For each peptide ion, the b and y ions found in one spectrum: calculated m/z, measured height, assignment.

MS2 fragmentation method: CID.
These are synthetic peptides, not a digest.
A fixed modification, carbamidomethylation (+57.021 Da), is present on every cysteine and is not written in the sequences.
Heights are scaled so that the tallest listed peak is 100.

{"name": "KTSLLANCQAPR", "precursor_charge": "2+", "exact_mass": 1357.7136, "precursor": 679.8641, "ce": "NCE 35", "Mz": [230.15, 272.17, 317.18, 343.21, 373.17, 430.27, 465.23, 471.27, 508.76, 521.78, 543.35, 544.28, 565.29, 614.39, 631.30, 728.43, 745.34, 816.38, 888.46, 929.46, 1016.52, 1042.55, 1087.56, 1129.58, 1184.61, 1230.63], "RelativeIntensity": [6, 43, 2, 9, 1, 5, 3, 11, 18, 5, 21, 11, 8, 20, 23, 9, 50, 100, 5, 48, 8, 12, 30, 36, 7, 30], "assignment": ["b2+", "y2+", "b3+", "y3+", "y6++", "b4+", "y8++", "y4+", "b9++", "y9++", "b5+", "b10++", "y10++", "b6+", "y5+", "b7+", "y6+", "y7+", "b8+", "y8+", "b9+", "y9+", "b10+", "y10+", "b11+", "y11+"]}

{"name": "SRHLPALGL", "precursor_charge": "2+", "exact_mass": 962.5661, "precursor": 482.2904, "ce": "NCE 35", "Mz": [189.12, 244.14, 247.65, 296.17, 302.21, 331.69, 360.72, 373.24, 381.20, 388.23, 416.74, 438.77, 470.30, 494.28, 583.38, 591.34, 662.37, 720.44, 775.46, 832.48], "RelativeIntensity": [5, 4, 1, 3, 9, 27, 2, 2, 6, 100, 76, 1, 63, 63, 7, 3, 27, 3, 12, 4], "assignment": ["y2+", "b2+", "b4++", "b5++", "y3+", "b6++", "y7++", "y4+", "b3+", "b7++", "b8++", "y8++", "y5+", "b4+", "y6+", "b5+", "b6+", "y7+", "b7+", "b8+"]}

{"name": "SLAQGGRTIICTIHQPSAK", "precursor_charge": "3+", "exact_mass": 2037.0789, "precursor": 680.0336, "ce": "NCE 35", "Mz": [201.12, 218.15, 272.16, 305.18, 334.18, 386.21, 400.22, 402.23, 441.25, 442.75, 457.24, 499.29, 514.26, 521.26, 530.29, 577.80, 579.31, 629.83, 634.34, 667.35, 670.36, 684.87, 686.37, 754.90, 762.92, 771.41, 780.44, 791.43, 818.93, 819.94, 867.46, 881.48, 883.97, 884.49, 910.98, 919.49, 946.49, 976.03, 997.58, 1041.51, 1154.60, 1157.61, 1258.66, 1371.74], "RelativeIntensity": [2, 1, 2, 2, 2, 2, 4, 4, 2, 3, 2, 6, 12, 5, 4, 8, 8, 12, 10, 54, 100, 2, 2, 7, 6, 14, 8, 7, 10, 13, 6, 11, 8, 11, 15, 26, 14, 2, 4, 4, 1, 1, 1, 1], "assignment": ["b2+", "y2+", "b3+", "y3+", "y6++", "b8++", "b4+", "y4+", "y8++", "b9++", "b5+", "b10++", "b6+", "y9++", "y5+", "y10++", "b11++", "b12++", "y11++", "y6+", "b7+", "y12++", "b13++", "b14++", "y13++", "b8+", "y7+", "y14++", "b15++", "y15++", "b16++", "y8+", "y16++", "b9+", "b17++", "y17++", "b18++", "y18++", "b10+", "y9+", "y10+", "b11+", "b12+", "b13+"]}

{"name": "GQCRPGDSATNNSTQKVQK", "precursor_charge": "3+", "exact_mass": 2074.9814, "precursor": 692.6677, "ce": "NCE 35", "Mz": [275.17, 300.14, 328.65, 346.12, 366.22, 374.24, 386.16, 409.74, 429.68, 465.20, 502.22, 502.33, 515.72, 523.78, 572.74, 574.31, 599.27, 609.83, 629.77, 630.39, 653.34, 656.29, 673.28, 710.85, 723.80, 731.44, 771.32, 787.83, 787.89, 818.47, 858.35, 865.94, 901.42, 929.39, 932.52, 945.96, 1030.44, 1046.56, 1144.48, 1147.61, 1218.64, 1258.52, 1305.68, 1345.55, 1446.60, 1574.66, 1574.78], "RelativeIntensity": [9, 3, 2, 5, 3, 18, 2, 5, 3, 13, 39, 39, 19, 13, 8, 22, 4, 8, 20, 33, 85, 19, 30, 6, 6, 38, 80, 41, 41, 38, 15, 10, 100, 37, 18, 30, 23, 21, 14, 6, 1, 5, 2, 2, 2, 1, 1], "assignment": ["y2+", "b5++", "b6++", "b3+", "y6++", "y3+", "b7++", "y7++", "b8++", "b9++", "b4+", "y4+", "b10++", "y9++", "b11++", "y10++", "b5+", "y11++", "b12++", "y5+", "y12++", "b6+", "b13++", "y13++", "b14++", "y6+", "b7+", "b15++", "y15++", "y7+", "b8+", "y16++", "b17++", "b9+", "y8+", "y17++", "b10+", "y9+", "b11+", "y10+", "y11+", "b12+", "y12+", "b13+", "b14+", "b15+", "y15+"]}

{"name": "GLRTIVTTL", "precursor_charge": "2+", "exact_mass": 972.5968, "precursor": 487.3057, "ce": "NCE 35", "Mz": [171.11, 233.15, 327.21, 334.20, 371.23, 421.76, 428.26, 433.27, 541.35, 546.35, 640.41, 647.40, 741.46, 803.50, 842.51], "RelativeIntensity": [1, 39, 7, 38, 2, 100, 2, 13, 19, 1, 82, 4, 64, 1, 33], "assignment": ["b2+", "y2+", "b3+", "y3+", "b7++", "b8++", "b4+", "y4+", "b5+", "y5+", "b6+", "y6+", "b7+", "y7+", "b8+"]}

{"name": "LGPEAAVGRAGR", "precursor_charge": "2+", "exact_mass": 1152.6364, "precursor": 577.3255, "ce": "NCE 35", "Mz": [171.11, 175.12, 232.14, 268.17, 303.18, 308.19, 343.71, 379.23, 397.21, 426.24, 443.75, 459.28, 468.25, 490.27, 492.27, 516.30, 520.78, 539.28, 615.37, 638.35, 686.41, 695.37, 757.44, 851.47, 886.49, 922.51, 979.53, 983.54, 1040.56], "RelativeIntensity": [1, 6, 4, 4, 16, 3, 6, 100, 5, 7, 4, 8, 12, 7, 80, 23, 75, 12, 16, 7, 23, 2, 17, 12, 3, 3, 25, 1, 1], "assignment": ["b2+", "y1+", "y2+", "b3+", "y3+", "y6++", "y7++", "y8++", "b4+", "b9++", "y9++", "y4+", "b5+", "b11++", "y10++", "y5+", "y11++", "b6+", "y6+", "b7+", "y7+", "b8+", "y8+", "b9+", "y9+", "b10+", "b11+", "y10+", "y11+"]}

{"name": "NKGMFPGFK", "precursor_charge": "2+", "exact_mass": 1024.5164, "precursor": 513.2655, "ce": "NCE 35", "Mz": [147.11, 216.11, 243.15, 294.18, 300.17, 338.17, 351.20, 363.69, 366.68, 392.20, 431.21, 440.21, 448.26, 456.24, 578.28, 595.32, 675.33, 726.36, 732.35, 783.39, 879.42, 911.48], "RelativeIntensity": [3, 1, 11, 7, 4, 1, 1, 1, 3, 2, 10, 4, 17, 19, 8, 13, 2, 11, 3, 100, 23, 1], "assignment": ["y1+", "b4++", "b2+", "y2+", "b3+", "b6++", "y3+", "y6++", "b7++", "y7++", "b4+", "b8++", "y4+", "y8++", "b5+", "y5+", "b6+", "y6+", "b7+", "y7+", "b8+", "y8+"]}

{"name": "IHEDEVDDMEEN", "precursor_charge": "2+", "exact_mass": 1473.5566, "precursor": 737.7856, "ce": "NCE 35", "Mz": [251.15, 262.10, 362.17, 380.19, 391.15, 477.20, 495.22, 522.19, 542.72, 607.24, 624.26, 637.21, 671.76, 681.24, 723.33, 752.24, 838.36, 851.31, 953.38, 980.35, 1084.43, 1095.38, 1213.47, 1224.42, 1342.51, 1361.48], "RelativeIntensity": [2, 10, 1, 3, 9, 4, 5, 18, 5, 26, 22, 30, 90, 3, 71, 18, 38, 15, 48, 3, 83, 1, 100, 2, 73, 1], "assignment": ["b2+", "y2+", "b6++", "b3+", "y3+", "b8++", "b4+", "y4+", "b9++", "b10++", "b5+", "y5+", "b11++", "y11++", "b6+", "y6+", "b7+", "y7+", "b8+", "y8+", "b9+", "y9+", "b10+", "y10+", "b11+", "y11+"]}

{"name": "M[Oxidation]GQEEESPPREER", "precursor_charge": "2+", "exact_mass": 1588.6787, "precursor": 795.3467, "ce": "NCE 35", "Mz": [304.16, 333.12, 392.21, 433.20, 435.73, 462.17, 500.25, 564.77, 579.25, 589.31, 591.21, 629.29, 686.36, 693.32, 708.29, 720.25, 721.83, 783.41, 807.28, 870.44, 904.34, 999.49, 1001.39, 1128.53, 1157.49, 1257.57, 1286.53, 1415.57, 1442.65], "RelativeIntensity": [79, 5, 6, 8, 24, 7, 15, 49, 1, 1, 9, 7, 10, 4, 3, 35, 13, 37, 5, 100, 1, 18, 1, 12, 6, 1, 71, 36, 1], "assignment": ["y2+", "b3+", "y6++", "y3+", "y7++", "b4+", "y8++", "y9++", "b10++", "y4+", "b5+", "y10++", "y5+", "y11++", "b12++", "b6+", "y12++", "y6+", "b7+", "y7+", "b8+", "y8+", "b9+", "y9+", "b10+", "y10+", "b11+", "b12+", "y12+"]}

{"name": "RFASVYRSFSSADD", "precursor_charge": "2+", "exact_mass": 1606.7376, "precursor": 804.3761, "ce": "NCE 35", "Mz": [249.07, 304.18, 320.11, 375.21, 407.14, 440.74, 462.25, 484.26, 494.17, 524.22, 557.79, 561.31, 601.31, 617.27, 644.83, 652.79, 680.34, 724.38, 726.33, 737.86, 880.48, 884.37, 967.51, 1047.44, 1114.58, 1146.51, 1201.61, 1233.54, 1304.58, 1359.68, 1451.64], "RelativeIntensity": [1, 1, 1, 1, 1, 2, 1, 1, 1, 1, 1, 1, 1, 1, 2, 1, 4, 2, 1, 100, 1, 1, 1, 1, 1, 1, 1, 1, 1, 1, 2], "assignment": ["y2+", "b2+", "y3+", "b3+", "y4+", "b7++", "b4+", "b8++", "y5+", "y9++", "b9++", "b5+", "b10++", "y11++", "b11++", "y12++", "b12++", "b6+", "y13++", "b13++", "b7+", "y8+", "b8+", "y9+", "b9+", "y10+", "b10+", "y11+", "y12+", "b12+", "y13+"]}

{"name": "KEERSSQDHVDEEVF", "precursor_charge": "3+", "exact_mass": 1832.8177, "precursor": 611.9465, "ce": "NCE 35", "Mz": [258.14, 265.15, 272.15, 359.18, 387.19, 394.20, 423.21, 480.72, 523.24, 543.29, 549.25, 559.24, 598.79, 602.76, 630.32, 646.28, 656.30, 717.35, 720.82, 724.33, 737.34, 785.34, 788.85, 834.88, 845.41, 853.37, 874.39, 960.44, 989.42, 1097.50, 1196.57, 1569.68], "RelativeIntensity": [1, 2, 1, 1, 1, 1, 1, 2, 1, 1, 1, 1, 2, 1, 1, 1, 4, 1, 5, 1, 1, 81, 1, 100, 1, 2, 1, 1, 1, 1, 1, 1], "assignment": ["b2+", "y2+", "b4++", "b6++", "b3+", "y3+", "b7++", "b8++", "y4+", "b4+", "b9++", "y9++", "b10++", "y10++", "b5+", "y11++", "b11++", "b6+", "b12++", "y12++", "y6+", "b13++", "y13++", "b14++", "b7+", "y14++", "y7+", "b8+", "y8+", "b9+", "b10+", "b13+"]}

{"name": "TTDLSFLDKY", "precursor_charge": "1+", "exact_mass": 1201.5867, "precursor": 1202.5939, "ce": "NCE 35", "Mz": [425.20, 431.21, 518.25, 538.29, 665.31, 685.36, 772.39, 778.40, 885.47, 893.43, 1000.50, 1021.52, 1101.55], "RelativeIntensity": [10, 15, 10, 27, 34, 37, 34, 30, 100, 62, 27, 36, 4], "assignment": ["y3+", "b4+", "b5+", "y4+", "b6+", "y5+", "y6+", "b7+", "y7+", "b8+", "y8+", "b9+", "y9+"]}